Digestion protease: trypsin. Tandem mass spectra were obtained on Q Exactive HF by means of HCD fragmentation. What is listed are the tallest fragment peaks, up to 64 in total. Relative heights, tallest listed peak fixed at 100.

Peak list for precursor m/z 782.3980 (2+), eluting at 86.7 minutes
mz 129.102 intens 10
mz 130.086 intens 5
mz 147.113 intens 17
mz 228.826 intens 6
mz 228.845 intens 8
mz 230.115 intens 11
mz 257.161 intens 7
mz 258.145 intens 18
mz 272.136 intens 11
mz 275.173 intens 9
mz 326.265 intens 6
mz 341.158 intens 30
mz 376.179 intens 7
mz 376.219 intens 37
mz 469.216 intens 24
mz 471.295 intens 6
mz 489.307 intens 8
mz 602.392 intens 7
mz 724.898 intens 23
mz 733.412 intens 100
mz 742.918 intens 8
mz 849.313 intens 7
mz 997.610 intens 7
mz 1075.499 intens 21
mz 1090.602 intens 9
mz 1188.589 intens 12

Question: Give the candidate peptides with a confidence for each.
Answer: {"RDS[Phospho]QPANILLTQK": "very high, 99%"}

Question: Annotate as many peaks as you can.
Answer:
147.11  y1
275.17  y2
376.22  y3
489.31  y4
602.39  y5
997.61  y9
272.14  b2
1075.50  b9
1188.59  b10
129.10  y1-H2O
130.09  y1-NH3
257.16  y2-H2O
258.15  y2-NH3
471.30  y4-H2O
341.16  b3-H3PO4
469.22  b4-H3PO4
376.18  b7-H3PO4^2
1090.60  b10-H3PO4
733.41  parent-H3PO4^2
230.12  internal TQ

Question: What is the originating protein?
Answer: AIP3 domain-containing protein (C14F11.4, B3WFT8), residues 371 to 383.